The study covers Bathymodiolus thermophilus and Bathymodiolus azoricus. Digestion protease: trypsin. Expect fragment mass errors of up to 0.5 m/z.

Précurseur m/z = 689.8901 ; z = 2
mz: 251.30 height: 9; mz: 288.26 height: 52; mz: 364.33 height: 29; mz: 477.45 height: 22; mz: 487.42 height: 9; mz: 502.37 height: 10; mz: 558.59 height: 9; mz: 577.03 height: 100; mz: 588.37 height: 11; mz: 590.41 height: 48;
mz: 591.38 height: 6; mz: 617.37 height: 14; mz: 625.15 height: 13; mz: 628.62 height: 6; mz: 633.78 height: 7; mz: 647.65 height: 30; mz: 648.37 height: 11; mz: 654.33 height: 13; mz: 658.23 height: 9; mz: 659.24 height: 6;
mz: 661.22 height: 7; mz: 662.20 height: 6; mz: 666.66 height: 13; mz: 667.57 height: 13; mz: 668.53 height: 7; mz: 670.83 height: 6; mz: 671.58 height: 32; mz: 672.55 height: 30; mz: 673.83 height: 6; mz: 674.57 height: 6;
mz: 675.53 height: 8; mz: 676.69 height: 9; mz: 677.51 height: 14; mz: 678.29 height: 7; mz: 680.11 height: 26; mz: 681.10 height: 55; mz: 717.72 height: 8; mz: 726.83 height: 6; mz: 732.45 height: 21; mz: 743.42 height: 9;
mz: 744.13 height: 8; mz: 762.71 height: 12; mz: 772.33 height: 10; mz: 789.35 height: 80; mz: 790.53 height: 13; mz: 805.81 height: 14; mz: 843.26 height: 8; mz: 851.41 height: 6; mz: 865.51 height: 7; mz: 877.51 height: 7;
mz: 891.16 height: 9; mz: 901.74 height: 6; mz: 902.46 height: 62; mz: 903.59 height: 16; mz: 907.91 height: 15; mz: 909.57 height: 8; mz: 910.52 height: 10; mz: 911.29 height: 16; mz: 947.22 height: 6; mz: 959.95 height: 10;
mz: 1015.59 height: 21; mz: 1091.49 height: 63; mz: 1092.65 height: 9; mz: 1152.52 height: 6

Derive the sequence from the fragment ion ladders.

The uncharged mass of the precursor at m/z 689.8901 (2+) is 1377.766 Da.

From the C-terminus, the y series, with water plus one proton (19.018) as its origin:
y2 288.26: +269.24 = a gap that may be L/I + R (this step gives no order)
y4 502.37: +214.11 = a gap that may be D + V, or L/I + T (this step gives no order)
y5 617.37: +115.00 = D
y6 732.45: +115.08 = D
y7 789.35: +56.90 = G
y8 902.46: +113.11 = L/I
y9 1015.59: +113.13 = L/I
y10 1152.52: +136.93 = H
What is left from the last y ion to MH+: 226.25 = a gap that may be E + P, or L/I + L/I (this step gives no order)

b series (read from the N-terminus; start 1.007, a proton):
b? 364.33: +363.32 = an open gap
b? 477.45: +113.12 = L/I
b? 590.41: +112.96 = L/I
b? 647.65: +57.24 = G
b? 877.51: +229.86 = a gap that may be D + D, or E + T, or M + V (this step gives no order)
b? 1091.49: +213.98 = a gap that may be D + V, or L/I + T (this step gives no order)
From the final b ion to the whole peptide (MH+ minus water): 269.27 = a gap that may be L/I + R (this step gives no order)

Combined: [226.25]HLLGDD[213.98][269.24]. These steps give only the mass of each gap. Leu and Ile weigh the same, so both are written L.

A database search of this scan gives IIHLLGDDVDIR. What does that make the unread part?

- II: calculated 226.168, observed 226.25
- VD: calculated 214.095, observed 213.98
- IR: calculated 269.185, observed 269.24
Its calculated mass is 1377.762 Da, and the precursor gives 1377.766.

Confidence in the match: 99%
Annotation:
288.26 → y2
502.37 → y4
617.37 → y5
732.45 → y6
789.35 → y7
902.46 → y8
1015.59 → y9
1152.52 → y10
577.03 → y10^2
364.33 → b3
477.45 → b4
590.41 → b5
647.65 → b6
877.51 → b8
1091.49 → b10
681.10 → precursor-H2O^2
591.38 → b5 13C
790.53 → y7 13C
903.59 → y8 13C
1092.65 → b10 13C